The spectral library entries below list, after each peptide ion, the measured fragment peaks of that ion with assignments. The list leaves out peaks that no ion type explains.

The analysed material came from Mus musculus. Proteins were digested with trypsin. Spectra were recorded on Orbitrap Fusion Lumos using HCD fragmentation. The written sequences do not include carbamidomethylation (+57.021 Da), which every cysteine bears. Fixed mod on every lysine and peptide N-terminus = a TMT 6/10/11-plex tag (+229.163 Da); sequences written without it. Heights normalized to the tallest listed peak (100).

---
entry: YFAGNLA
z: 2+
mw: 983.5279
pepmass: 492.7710
msms:
  - {mz: 120.081, intensity: 10, annotation: "immonium F"}
  - {mz: 136.076, intensity: 5, annotation: "immonium Y"}
  - {mz: 172.071, intensity: 4, annotation: "int GN"}
  - {mz: 203.138, intensity: 6, annotation: "y2"}
  - {mz: 230.170, intensity: 56, annotation: "intact tag"}
  - {mz: 365.238, intensity: 15, annotation: "a1"}
  - {mz: 393.233, intensity: 72, annotation: "b1"}
  - {mz: 512.305, intensity: 15, annotation: "a2"}
  - {mz: 540.301, intensity: 83, annotation: "b2"}
  - {mz: 583.343, intensity: 11, annotation: "a3"}
  - {mz: 611.338, intensity: 60, annotation: "b3"}
  - {mz: 668.359, intensity: 100, annotation: "b4"}
  - {mz: 754.407, intensity: 47, annotation: "a5"}
  - {mz: 782.402, intensity: 82, annotation: "b5"}
Match confidence: 0.90

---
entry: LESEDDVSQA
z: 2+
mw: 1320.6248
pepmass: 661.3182
msms:
  - {mz: 187.108, intensity: 2, annotation: "int VS"}
  - {mz: 200.103, intensity: 11, annotation: "y2-H2O"}
  - {mz: 201.087, intensity: 10, annotation: "y2-NH3"}
  - {mz: 216.098, intensity: 12, annotation: "int SQ"}
  - {mz: 218.113, intensity: 3, annotation: "y2"}
  - {mz: 230.170, intensity: 16, annotation: "intact tag"}
  - {mz: 231.061, intensity: 2, annotation: "int DD"}
  - {mz: 288.119, intensity: 6, annotation: "y3-NH3"}
  - {mz: 305.145, intensity: 2, annotation: "y3"}
  - {mz: 315.259, intensity: 4, annotation: "a1"}
  - {mz: 343.254, intensity: 7, annotation: "b1"}
  - {mz: 444.301, intensity: 3, annotation: "a2"}
  - {mz: 472.297, intensity: 13, annotation: "b2"}
  - {mz: 531.334, intensity: 2, annotation: "a3"}
  - {mz: 541.318, intensity: 3, annotation: "b3-H2O"}
  - {mz: 559.328, intensity: 7, annotation: "b3"}
  - {mz: 670.360, intensity: 1, annotation: "b4-H2O"}
  - {mz: 688.371, intensity: 11, annotation: "b4"}
  - {mz: 803.398, intensity: 19, annotation: "b5"}
  - {mz: 900.413, intensity: 4, annotation: "b6-H2O"}
  - {mz: 918.424, intensity: 100, annotation: "b6"}
  - {mz: 989.501, intensity: 3, annotation: "a7"}
  - {mz: 1017.492, intensity: 7, annotation: "b7"}
  - {mz: 1076.530, intensity: 2, annotation: "a8"}
  - {mz: 1086.513, intensity: 7, annotation: "b8-H2O"}
  - {mz: 1104.525, intensity: 2, annotation: "b8"}
Match confidence: 0.99

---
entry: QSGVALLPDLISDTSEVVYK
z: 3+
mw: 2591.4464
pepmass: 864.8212
msms:
  - {mz: 201.123, intensity: 9, annotation: "int IS"}
  - {mz: 213.087, intensity: 46, annotation: "int PD"}
  - {mz: 217.082, intensity: 7, annotation: "int DT"}
  - {mz: 229.118, intensity: 8, annotation: "int DL"}
  - {mz: 230.170, intensity: 58, annotation: "intact tag"}
  - {mz: 326.171, intensity: 44, annotation: "int LPD"}
  - {mz: 358.229, intensity: 10, annotation: "b1"}
  - {mz: 376.276, intensity: 53, annotation: "y1"}
  - {mz: 502.283, intensity: 15, annotation: "b3"}
  - {mz: 539.339, intensity: 67, annotation: "y2"}
  - {mz: 573.356, intensity: 7, annotation: "a4"}
  - {mz: 601.350, intensity: 33, annotation: "b4"}
  - {mz: 638.407, intensity: 34, annotation: "y3"}
  - {mz: 672.387, intensity: 88, annotation: "b5"}
  - {mz: 737.475, intensity: 20, annotation: "y4"}
  - {mz: 757.478, intensity: 10, annotation: "a6"}
  - {mz: 785.471, intensity: 100, annotation: "b6"}
  - {mz: 866.516, intensity: 10, annotation: "y5"}
  - {mz: 898.555, intensity: 86, annotation: "b7"}
  - {mz: 953.551, intensity: 7, annotation: "y6"}
  - {mz: 1054.595, intensity: 7, annotation: "y7"}
  - {mz: 1110.635, intensity: 29, annotation: "b9"}
Match confidence: 0.99

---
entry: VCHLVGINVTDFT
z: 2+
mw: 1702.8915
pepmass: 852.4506
msms:
  - {mz: 120.081, intensity: 5, annotation: "immonium F"}
  - {mz: 186.124, intensity: 7, annotation: "int NV-CO"}
  - {mz: 214.118, intensity: 7, annotation: "int NV"}
  - {mz: 217.082, intensity: 4, annotation: "int TD"}
  - {mz: 230.170, intensity: 20, annotation: "intact tag"}
  - {mz: 285.155, intensity: 7, annotation: "int GIN"}
  - {mz: 301.243, intensity: 5, annotation: "a1"}
  - {mz: 329.239, intensity: 8, annotation: "b1"}
  - {mz: 384.224, intensity: 3, annotation: "int VGIN"}
  - {mz: 448.254, intensity: 53, annotation: "b6++"}
  - {mz: 461.274, intensity: 3, annotation: "a2"}
  - {mz: 489.269, intensity: 26, annotation: "b2"}
  - {mz: 504.797, intensity: 5, annotation: "b7++"}
  - {mz: 561.818, intensity: 18, annotation: "b8++"}
  - {mz: 598.333, intensity: 21, annotation: "a3"}
  - {mz: 626.328, intensity: 100, annotation: "b3"}
  - {mz: 711.417, intensity: 11, annotation: "a4"}
  - {mz: 739.412, intensity: 43, annotation: "b4"}
  - {mz: 810.486, intensity: 4, annotation: "a5"}
  - {mz: 838.480, intensity: 16, annotation: "b5"}
  - {mz: 895.501, intensity: 22, annotation: "b6"}
  - {mz: 980.587, intensity: 4, annotation: "a7"}
  - {mz: 1008.586, intensity: 6, annotation: "b7"}
  - {mz: 1122.629, intensity: 8, annotation: "b8"}
Match confidence: 0.98